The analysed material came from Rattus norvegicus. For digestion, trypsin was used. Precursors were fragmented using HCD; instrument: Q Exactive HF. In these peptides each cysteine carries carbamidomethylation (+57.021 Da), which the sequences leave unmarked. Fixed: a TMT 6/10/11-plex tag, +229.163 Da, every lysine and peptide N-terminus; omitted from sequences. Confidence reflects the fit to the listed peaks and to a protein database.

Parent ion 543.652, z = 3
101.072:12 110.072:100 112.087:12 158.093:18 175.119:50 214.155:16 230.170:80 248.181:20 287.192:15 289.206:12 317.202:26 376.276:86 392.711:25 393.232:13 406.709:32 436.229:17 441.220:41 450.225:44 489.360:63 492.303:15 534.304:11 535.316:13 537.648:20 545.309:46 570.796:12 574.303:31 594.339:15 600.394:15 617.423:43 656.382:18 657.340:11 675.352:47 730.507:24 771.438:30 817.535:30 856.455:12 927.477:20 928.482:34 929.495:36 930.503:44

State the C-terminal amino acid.
That is lysine (K).

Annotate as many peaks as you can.
101.072 is immonium Q | 110.072 is immonium H | 230.170 is cleaved tag | 289.206 is a1 | 317.202 is b1 | 376.276 is y1 | 406.709 is b5++ | 441.220 is b6-H2O++ | 450.225 is b6++ | 489.360 is y2 | 537.648 is parent-H2O+++ | 570.796 is b8++ | 574.303 is b3 | 600.394 is y3-NH3 | 617.423 is y3 | 657.340 is b4-H2O | 675.352 is b4 | 730.507 is y4 | 817.535 is y5

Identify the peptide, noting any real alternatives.
  SQETHSLQLK: very strong